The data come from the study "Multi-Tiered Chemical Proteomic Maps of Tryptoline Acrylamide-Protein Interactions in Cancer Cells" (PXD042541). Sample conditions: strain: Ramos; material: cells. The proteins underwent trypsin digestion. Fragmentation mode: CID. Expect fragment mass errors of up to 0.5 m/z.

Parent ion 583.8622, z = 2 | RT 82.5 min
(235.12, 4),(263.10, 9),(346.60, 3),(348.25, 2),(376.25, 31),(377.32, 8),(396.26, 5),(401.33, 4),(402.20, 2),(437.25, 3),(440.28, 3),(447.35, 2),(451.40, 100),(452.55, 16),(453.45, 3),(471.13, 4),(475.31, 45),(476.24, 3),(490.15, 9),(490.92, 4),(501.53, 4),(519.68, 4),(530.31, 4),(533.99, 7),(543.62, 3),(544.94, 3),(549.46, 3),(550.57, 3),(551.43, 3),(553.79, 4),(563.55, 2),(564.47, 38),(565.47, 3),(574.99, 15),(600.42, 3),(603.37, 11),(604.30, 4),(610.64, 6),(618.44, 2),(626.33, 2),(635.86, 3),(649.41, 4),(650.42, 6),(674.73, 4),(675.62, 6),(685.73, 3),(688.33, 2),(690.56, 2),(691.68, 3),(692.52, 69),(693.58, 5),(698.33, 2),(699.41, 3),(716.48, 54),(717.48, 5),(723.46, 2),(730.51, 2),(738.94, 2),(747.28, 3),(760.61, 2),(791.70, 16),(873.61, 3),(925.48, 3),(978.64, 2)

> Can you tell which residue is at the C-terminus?
That is lysine (K).

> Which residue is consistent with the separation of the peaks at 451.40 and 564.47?
The gap is 113.07, which matches leucine or isoleucine (L/I), residue mass 113.08.

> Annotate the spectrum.
451.40: y1 +K[TMTpro], 564.47: y2 +I, 692.52: y3 +Q, 791.70: y4 +V, 263.10: b2 +DF, 376.25: b3 +L, 475.31: b4 +V, 603.37: b5 +Q, 716.48: b6 +I, 699.41: b6-NH3, 235.12: a2, 348.25: a3, 447.35: a4, 574.99: parent-H2O^2+, 377.32: b3 iso1, 452.55: y1 iso1, 476.24: b4 iso1, 565.47: y2 iso1, 604.30: b5 iso1, 693.58: y3 iso1, 717.48: b6 iso1

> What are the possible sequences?
DFLVQIK[TMTpro], 98%

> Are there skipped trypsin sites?
Missed cleavages: none.

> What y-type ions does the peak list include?
y1, y2, y3 and y4.

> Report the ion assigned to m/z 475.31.
That peak, m/z 475.31, is b4: the first 4 residues (DFLV), charge 1+.